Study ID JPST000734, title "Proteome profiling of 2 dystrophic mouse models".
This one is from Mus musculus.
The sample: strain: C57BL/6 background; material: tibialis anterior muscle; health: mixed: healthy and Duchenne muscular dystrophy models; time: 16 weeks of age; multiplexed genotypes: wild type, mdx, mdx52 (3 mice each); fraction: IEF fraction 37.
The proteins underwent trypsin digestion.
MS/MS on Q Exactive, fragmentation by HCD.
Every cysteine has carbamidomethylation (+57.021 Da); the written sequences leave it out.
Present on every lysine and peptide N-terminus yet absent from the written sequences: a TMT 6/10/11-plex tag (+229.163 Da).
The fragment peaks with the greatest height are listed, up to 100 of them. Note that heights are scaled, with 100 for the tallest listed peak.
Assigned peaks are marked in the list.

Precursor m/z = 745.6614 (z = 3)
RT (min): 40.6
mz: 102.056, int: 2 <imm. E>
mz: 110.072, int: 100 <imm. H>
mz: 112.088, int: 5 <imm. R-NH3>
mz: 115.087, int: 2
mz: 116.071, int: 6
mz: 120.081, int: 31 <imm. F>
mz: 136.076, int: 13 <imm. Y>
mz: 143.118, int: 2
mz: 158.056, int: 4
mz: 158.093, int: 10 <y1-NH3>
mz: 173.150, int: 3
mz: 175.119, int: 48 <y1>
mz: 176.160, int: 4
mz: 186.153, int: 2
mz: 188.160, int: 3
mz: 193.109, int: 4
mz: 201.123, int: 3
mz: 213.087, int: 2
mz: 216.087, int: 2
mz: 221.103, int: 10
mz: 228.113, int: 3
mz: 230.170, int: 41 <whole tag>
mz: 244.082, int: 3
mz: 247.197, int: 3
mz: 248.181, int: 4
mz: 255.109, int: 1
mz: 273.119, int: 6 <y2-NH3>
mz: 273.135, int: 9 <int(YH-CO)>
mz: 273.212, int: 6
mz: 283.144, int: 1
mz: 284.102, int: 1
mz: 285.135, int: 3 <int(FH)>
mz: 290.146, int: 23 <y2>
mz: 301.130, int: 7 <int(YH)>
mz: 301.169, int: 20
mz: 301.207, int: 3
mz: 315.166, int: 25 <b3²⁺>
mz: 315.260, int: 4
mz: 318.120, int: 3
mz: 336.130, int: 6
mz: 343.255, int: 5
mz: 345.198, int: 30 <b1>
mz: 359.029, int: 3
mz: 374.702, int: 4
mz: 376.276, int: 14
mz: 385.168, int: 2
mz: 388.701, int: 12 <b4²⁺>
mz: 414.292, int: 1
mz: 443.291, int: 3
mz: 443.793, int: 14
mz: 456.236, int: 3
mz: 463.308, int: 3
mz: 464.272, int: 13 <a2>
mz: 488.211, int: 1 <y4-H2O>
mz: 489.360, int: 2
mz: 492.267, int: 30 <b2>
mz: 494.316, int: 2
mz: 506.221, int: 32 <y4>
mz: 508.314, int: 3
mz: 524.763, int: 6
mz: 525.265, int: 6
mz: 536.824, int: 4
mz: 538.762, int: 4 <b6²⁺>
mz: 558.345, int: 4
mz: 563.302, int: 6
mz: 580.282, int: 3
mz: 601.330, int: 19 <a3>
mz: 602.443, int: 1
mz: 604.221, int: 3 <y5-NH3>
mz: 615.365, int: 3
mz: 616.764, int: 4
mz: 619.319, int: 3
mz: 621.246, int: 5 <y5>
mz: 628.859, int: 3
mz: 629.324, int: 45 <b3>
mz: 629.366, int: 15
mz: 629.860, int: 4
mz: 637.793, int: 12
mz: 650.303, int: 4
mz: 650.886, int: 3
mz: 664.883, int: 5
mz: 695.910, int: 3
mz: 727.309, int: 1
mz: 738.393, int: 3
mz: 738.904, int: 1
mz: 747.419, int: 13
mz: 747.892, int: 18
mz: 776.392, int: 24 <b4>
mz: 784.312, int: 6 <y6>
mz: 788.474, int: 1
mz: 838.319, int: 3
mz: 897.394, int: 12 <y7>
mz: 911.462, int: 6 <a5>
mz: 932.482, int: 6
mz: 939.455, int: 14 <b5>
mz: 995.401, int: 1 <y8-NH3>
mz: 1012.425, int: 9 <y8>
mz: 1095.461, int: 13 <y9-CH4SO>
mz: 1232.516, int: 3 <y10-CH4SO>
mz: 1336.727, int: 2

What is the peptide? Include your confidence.
DFHFYHM[Oxidation]DLYDSEDR
Estimated confidence: secure
Other contenders: -

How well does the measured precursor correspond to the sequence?
That is an error of +2.1 ppm, since the calculated m/z is 745.6599.